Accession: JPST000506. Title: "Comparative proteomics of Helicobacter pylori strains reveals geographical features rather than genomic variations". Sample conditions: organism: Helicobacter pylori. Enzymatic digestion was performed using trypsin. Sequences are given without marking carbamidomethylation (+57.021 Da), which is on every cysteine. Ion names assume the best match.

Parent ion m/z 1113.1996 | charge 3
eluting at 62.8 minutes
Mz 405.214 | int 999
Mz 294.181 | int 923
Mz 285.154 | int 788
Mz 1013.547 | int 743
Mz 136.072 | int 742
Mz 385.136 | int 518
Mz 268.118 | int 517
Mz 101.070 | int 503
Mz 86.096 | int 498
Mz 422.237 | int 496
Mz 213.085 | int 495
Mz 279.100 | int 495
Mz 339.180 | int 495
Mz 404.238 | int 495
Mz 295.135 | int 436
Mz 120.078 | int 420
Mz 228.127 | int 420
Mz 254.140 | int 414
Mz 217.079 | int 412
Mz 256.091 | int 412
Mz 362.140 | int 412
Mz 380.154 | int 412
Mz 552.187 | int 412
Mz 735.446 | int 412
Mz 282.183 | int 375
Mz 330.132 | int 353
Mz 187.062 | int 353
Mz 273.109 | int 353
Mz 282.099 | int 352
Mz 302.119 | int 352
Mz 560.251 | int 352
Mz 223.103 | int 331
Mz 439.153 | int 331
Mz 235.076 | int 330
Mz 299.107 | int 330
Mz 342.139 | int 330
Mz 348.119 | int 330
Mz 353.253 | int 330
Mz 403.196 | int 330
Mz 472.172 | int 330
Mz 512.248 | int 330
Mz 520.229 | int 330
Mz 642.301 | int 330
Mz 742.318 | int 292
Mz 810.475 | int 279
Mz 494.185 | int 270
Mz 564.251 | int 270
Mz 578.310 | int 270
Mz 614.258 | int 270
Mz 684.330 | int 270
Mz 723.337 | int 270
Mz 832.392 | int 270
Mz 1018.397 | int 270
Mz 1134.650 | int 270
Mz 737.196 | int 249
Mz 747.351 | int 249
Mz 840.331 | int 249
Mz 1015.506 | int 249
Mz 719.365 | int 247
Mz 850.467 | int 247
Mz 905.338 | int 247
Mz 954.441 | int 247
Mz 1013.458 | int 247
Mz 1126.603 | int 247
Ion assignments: 86.10: imm L/I, 101.07: a2+, 120.08: imm F, 282.18: PAL internal, 285.15: GNI internal, 294.18: y2+, 405.21: y3-NH3+, 422.24: y3+, 735.45: y6+, 850.47: y7+, 905.34: b10+, 1013.55: y8+, 1018.40: b11+, 1126.60: y9+
Potential peptides:
* GADGSSM(ox)DPALVTDGESYVATGNIYDTLVQFK: 0.90
Precursor mass error: +12.8 ppm
Bonds covered: 8 of 31
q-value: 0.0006
Stretches of unproven order: G1-A10, V12-N23, T27-V29, F31-K32